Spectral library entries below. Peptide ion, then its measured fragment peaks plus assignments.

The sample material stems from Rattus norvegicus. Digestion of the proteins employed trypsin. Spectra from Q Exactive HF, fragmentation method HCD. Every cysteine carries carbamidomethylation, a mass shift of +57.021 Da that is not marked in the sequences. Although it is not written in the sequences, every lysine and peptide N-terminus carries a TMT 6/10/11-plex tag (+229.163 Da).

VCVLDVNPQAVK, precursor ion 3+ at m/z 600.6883
  816.45 100 "b5"
  546.38 93 "y3"
  376.28 88 "y1"
  475.35 56 "y2"
  557.37 55
  386.25 49 "y5++"
  230.17 47 "tag ion"
  226.12 46 "int PQ"
  771.49 43 "y5"
  1029.56 42 "b7"
  588.34 41 "b3"
  915.52 33 "b6"
  589.32 23
  136.08 21
  489.27 20 "b2"
  701.42 20 "b4"
  674.44 20 "y4"
  115.09 19
  525.32 19
  713.44 17
  329.24 17 "b1"
  377.74 16 "y5-NH3++"
  297.16 16 "int PQA"
  642.40 16
  580.33 15
  657.42 14 "y4-NH3"
  447.31 14
  216.67 14
  529.31 13
  120.08 12
  102.06 10
  198.12 10 "int PQ-CO"
  443.33 9
  896.50 9
  328.72 9
  110.07 8
  248.18 8
  842.48 8
  229.12 8 "int LD"
  619.32 7
Conf.: 99%